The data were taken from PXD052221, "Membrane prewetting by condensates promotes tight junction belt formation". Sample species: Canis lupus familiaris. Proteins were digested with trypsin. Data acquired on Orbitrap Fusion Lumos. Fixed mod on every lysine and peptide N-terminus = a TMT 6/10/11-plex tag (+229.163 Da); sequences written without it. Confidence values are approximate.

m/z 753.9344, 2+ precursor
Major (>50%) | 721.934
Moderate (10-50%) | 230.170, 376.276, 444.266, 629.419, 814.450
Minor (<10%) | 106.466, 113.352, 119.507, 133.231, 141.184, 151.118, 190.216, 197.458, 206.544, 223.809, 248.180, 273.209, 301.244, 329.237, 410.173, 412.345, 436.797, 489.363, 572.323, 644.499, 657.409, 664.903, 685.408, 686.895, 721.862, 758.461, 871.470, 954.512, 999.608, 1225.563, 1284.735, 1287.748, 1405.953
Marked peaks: 376.28 y1 | 489.36 y2 | 329.24 b1 | 444.27 b2 | 572.32 b3 | 685.41 b4 | 814.45 b5 | 871.47 b6 | 629.42 y4-CH4SO | 758.46 y5-CH4SO | 999.61 y7-CH4SO | 954.51 b7-CH4SO | 301.24 a1 | 657.41 a4 | 721.93 p-CH4SO 2+ | 230.17 cleaved tag
Sequence: VDQLEGM(ox)LK
Posterior probability: 0.99
Molecular formula: C60[13C]8H117N13[15N]2O20S | Calculated mass: 1505.8529 Da | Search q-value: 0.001 | From protein: Signal induced proliferation associated 1 like 1 (SIPA1L1, A0A8I3N1R9) | Location: 1743-1751 | Observed mass: 1505.854 Da